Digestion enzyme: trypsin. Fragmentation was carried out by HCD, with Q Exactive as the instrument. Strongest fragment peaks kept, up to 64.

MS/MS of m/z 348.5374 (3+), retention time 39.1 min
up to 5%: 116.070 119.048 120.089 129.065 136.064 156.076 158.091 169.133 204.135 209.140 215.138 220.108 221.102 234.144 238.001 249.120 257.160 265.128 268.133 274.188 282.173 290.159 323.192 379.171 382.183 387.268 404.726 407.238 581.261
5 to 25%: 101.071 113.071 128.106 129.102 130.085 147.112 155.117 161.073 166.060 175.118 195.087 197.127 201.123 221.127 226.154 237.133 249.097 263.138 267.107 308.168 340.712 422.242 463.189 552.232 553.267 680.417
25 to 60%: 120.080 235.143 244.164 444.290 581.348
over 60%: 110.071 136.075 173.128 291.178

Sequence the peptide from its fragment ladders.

A precursor at m/z 348.5374 with charge 3+ means a neutral mass of 1042.590 Da.

We read the y series from the C-terminus, starting from water plus a proton (19.018):
y1 175.118: +156.100 = R
y2 274.188: +99.070 = V
y3 387.268: +113.080 = L/I
y4 444.290: +57.022 = G
y5 581.348: +137.058 = H
y6 680.417: +99.069 = V
From the last y ion to the intact peptide (MH+): 363.18 = an unassigned stretch

What the steps support is <gap 363.18>VHGLVR; they leave the rest open. L stands for leucine or isoleucine, which have the same mass.

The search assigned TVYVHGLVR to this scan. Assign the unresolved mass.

TVY accounts for the 363.18 gap (calc. 363.179).
Its calculated mass is 1042.592 Da, and the precursor gives 1042.590.

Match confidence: confident
Annotation: {"110.071": "imm(H)", "136.075": "imm(Y)", "158.091": "y1-NH3", "173.128": "a2", "175.118": "y1", "195.087": "int HG", "201.123": "b2", "209.140": "int VH-CO", "235.143": "int VY-CO", "237.133": "int VH", "257.160": "y2-NH3", "263.138": "int VY", "274.188": "y2", "291.178": "y5++", "308.168": "int HGL", "340.712": "y6++", "387.268": "y3", "407.238": "int VHGL", "422.242": "y7++", "444.290": "y4", "581.348": "y5", "680.417": "y6"}